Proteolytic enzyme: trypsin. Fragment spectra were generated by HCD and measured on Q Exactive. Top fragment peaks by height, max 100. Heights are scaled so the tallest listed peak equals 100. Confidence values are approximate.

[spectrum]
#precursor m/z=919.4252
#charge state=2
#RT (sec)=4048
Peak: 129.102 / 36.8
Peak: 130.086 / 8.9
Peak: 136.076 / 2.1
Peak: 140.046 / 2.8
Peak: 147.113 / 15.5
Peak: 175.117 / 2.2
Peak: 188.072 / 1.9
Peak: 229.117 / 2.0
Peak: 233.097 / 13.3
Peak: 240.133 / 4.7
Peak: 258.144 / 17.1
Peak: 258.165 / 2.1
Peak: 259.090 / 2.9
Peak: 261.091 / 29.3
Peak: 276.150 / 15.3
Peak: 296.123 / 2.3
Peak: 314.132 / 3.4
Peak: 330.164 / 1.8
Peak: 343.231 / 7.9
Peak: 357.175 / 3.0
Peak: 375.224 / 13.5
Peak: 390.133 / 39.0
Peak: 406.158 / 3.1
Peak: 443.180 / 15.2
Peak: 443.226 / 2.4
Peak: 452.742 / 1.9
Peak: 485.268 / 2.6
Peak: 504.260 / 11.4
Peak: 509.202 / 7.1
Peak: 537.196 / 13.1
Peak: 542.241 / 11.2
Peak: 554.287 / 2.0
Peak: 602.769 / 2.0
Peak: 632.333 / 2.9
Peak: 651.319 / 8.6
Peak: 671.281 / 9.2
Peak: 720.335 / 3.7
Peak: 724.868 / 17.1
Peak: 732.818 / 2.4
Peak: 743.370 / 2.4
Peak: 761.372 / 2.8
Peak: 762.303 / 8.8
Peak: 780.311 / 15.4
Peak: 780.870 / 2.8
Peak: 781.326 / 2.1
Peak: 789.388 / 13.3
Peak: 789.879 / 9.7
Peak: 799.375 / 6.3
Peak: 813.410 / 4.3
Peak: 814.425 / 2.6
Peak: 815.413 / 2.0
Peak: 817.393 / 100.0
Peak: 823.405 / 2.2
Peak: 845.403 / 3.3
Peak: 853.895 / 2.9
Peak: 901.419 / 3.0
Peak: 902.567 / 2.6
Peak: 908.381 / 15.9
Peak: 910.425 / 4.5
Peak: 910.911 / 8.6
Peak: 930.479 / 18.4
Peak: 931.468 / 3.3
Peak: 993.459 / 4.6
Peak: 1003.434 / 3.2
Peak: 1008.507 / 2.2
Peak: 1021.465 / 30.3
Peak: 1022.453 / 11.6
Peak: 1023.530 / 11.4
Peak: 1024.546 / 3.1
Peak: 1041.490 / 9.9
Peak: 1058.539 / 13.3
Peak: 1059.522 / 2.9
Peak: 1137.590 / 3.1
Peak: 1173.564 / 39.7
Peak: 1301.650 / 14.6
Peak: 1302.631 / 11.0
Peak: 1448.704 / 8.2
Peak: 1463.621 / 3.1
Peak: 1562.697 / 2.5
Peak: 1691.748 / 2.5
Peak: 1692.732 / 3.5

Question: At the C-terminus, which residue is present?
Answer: Lysine [K].

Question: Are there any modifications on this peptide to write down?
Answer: No.

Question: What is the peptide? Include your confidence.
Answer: MEEFKDQLPSEEVEK (confidence 0.90)

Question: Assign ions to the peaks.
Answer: 129.10 y1-18; 130.09 y1-17; 147.11 y1; 229.12 EV internal; 233.10 a2; 258.14 y2-18; 259.09 EE internal; 261.09 b2; 296.12 PSE-18 internal; 314.13 PSE internal; 357.18 DQL internal; 375.22 y3; 390.13 b3; 406.16 EEF internal; 443.18 PSEE internal; 485.27 KDQL internal; 504.26 y4; 509.20 a4; 537.20 b4; 542.24 PSEEV internal; 720.34 y6; 724.87 y12^2; 762.30 b6-18; 780.31 b6; 780.87 y13-17^2; 789.39 y13^2; 799.38 y7-18; 817.39 y7; 845.40 y14-17^2; 908.38 b7; 910.43 precursor-18^2; 910.91 precursor-17^2; 930.48 y8; 1021.47 b8; 1058.54 y9; 1173.56 y10; 1301.65 y11; 1463.62 b12; 1562.70 b13; 1691.75 b14